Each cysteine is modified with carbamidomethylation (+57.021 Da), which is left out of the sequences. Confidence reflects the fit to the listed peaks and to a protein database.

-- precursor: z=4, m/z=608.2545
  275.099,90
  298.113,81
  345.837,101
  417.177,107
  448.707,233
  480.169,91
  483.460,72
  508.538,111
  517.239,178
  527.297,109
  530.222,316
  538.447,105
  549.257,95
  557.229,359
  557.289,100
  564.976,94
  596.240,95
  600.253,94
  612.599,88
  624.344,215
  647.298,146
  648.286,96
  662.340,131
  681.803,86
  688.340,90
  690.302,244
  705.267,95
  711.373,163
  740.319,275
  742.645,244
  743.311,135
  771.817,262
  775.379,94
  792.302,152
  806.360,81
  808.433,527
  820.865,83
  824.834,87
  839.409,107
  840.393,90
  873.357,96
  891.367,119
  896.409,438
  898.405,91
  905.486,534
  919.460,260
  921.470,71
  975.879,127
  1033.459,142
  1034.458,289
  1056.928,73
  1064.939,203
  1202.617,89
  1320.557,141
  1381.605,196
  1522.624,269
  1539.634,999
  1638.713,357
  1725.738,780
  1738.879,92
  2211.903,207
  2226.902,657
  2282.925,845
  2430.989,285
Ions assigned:
740.32,y6
839.41,y7 +V
896.41,y8 +G
448.71,y8 2+
1033.46,y9 +H
517.24,y9 2+
690.30,y12 2+ +SCV
1539.63,y13 +C
1638.71,y14 +V
1725.74,y15 +S
1064.94,y18 2+ +DCQ
742.65,y19 3+ +P
557.23,y19 4+
2282.93,y20 +G
417.18,b4
705.27,b6 +CQ
792.30,b7 +S
891.37,b8 +V
681.80,y12-NH3 2+
1522.62,y13-NH3
873.36,b8-H2O
Best hit: FGPDCQSVCSCVHGVCNHGPR
Estimated confidence: very strong
Molecular formula: C97H148N34O32S4
Precursor mass error: +0.3 ppm
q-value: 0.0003
Organism: Homo sapiens
Measured neutral mass: 2428.989 Da

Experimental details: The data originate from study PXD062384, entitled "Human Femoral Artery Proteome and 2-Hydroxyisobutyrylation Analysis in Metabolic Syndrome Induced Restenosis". The sample is from Homo sapiens. The study examines how metabolic syndrome relates to restenosis after stenting in peripheral arterial disease, profiling the proteome and lysine 2-hydroxyisobutyrylation (Khib) in human femoral artery tissue. Whole-proteome and Khib-modified peptide analyses were performed on restenotic vessels from patients with and without metabolic syndrome. Proteolysis: trypsin. Recorded on timsTOF Pro. Fragments with a clear isotope pattern were recalculated as singly charged ions.